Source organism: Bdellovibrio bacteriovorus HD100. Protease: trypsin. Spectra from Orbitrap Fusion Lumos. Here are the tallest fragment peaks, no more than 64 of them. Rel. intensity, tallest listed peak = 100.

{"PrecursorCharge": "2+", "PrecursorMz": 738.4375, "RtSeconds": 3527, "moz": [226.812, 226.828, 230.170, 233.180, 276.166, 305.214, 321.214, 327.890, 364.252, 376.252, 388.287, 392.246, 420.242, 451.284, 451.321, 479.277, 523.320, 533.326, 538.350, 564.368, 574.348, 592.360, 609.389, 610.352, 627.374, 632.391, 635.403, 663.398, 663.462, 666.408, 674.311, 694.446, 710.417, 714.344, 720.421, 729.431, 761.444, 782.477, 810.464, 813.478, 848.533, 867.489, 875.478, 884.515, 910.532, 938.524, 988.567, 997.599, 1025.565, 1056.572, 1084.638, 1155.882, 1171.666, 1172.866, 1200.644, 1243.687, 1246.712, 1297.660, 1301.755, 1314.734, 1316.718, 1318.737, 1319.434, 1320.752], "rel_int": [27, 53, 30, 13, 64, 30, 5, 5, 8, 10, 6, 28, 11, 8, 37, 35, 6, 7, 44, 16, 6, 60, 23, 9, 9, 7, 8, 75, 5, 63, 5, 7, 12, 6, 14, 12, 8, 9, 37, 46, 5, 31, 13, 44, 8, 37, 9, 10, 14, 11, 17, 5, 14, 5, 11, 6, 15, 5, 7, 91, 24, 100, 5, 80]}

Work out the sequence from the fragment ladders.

Charge 2+ and m/z 738.4375 put the neutral mass of the precursor at 1474.860 Da.

y-ion series, C-terminus onward, starting at 19.018 (water plus a proton):
y1 451.321: +432.303 = K(+304.21)
y2 538.350: +87.029 = S
y3 609.389: +71.039 = A
y4 666.408: +57.019 = G
y5 813.478: +147.070 = F
y6 884.515: +71.037 = A
y7 997.599: +113.084 = L/I
y8 1084.638: +87.039 = S
Last y ion to whole peptide (MH+): 391.23 = S with the terminal +304.21

b ions read from the N-terminal end; the starting point is a proton (1.007):
b1 392.246: +391.239 = S with the terminal +304.21
b2 479.277: +87.031 = S
b3 592.360: +113.083 = L/I
b4 663.398: +71.038 = A
b5 810.464: +147.066 = F
b6 867.489: +57.025 = G
b7 938.524: +71.035 = A
b8 1025.565: +87.041 = S
From the last b ion to the whole peptide (MH+, less water): 432.29 = K(+304.21)

The matched peptide reads (+304.21)-SSLAFGASK(+304.21) and has a calculated mass of 1474.864 Da. Telling L from I takes more than these masses.

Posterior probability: 99%
Fragment ions: 663.40 [b4], 666.41 [y4], 592.36 [b3], 813.48 [y5], 538.35 [y2], 884.52 [y6], 451.32 [y1], 810.46 [b5], 938.52 [b7], 479.28 [b2], 867.49 [b6], 305.21 [cleaved tag], 392.25 [b1], 609.39 [y3], 1084.64 [y8], 564.37 [a3], 1025.57 [b8], 729.43 [precursor-H2O++], 997.60 [y7], 782.48 [a5], 910.53 [a7], 451.28 [a2], 364.25 [a1], 635.40 [a4], 574.35 [b3-H2O]